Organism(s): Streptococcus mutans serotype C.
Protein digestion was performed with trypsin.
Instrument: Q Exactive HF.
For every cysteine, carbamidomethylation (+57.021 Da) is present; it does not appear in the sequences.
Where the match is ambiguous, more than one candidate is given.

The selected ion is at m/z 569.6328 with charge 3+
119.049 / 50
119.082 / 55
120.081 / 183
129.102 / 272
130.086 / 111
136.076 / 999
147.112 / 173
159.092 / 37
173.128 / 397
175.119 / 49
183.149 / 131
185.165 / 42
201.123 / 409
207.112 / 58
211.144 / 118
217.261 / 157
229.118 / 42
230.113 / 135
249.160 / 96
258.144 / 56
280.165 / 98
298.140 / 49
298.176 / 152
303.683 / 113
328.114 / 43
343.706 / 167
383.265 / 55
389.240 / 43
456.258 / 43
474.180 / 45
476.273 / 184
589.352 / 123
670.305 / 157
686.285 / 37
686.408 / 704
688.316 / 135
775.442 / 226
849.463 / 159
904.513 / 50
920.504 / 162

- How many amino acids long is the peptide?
  Residues: 15.

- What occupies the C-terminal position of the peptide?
  K = lysine.

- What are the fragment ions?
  [(147.112, "y1 +K"), (389.240, "y3 +IE"), (476.273, "y4 +S"), (589.352, "y5 +L"), (686.408, "y6 +P"), (343.706, "y6++"), (849.463, "y7 +Y"), (920.504, "y8 +A"), (230.113, "b2 +TQ"), (474.180, "b4 +ED"), (688.316, "b6 +TL"), (129.102, "y1-H2O"), (130.086, "y1-NH3"), (258.144, "y2-H2O"), (670.305, "b6-H2O"), (173.128, "int(LS-CO)"), (183.149, "int(PL-CO)"), (201.123, "int(LS)"), (211.144, "int(PL)"), (280.165, "int(PLS-H2O)"), (298.176, "int(PLS)"), (136.076, "Y immonium")]

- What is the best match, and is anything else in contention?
  TQEDTLVAYPLSIEK (confidence 0.99)

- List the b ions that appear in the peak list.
  b2, b4 and b6.

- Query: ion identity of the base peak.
  The m/z 136.076 peak is Y immonium, meaning the immonium ion of tyrosine.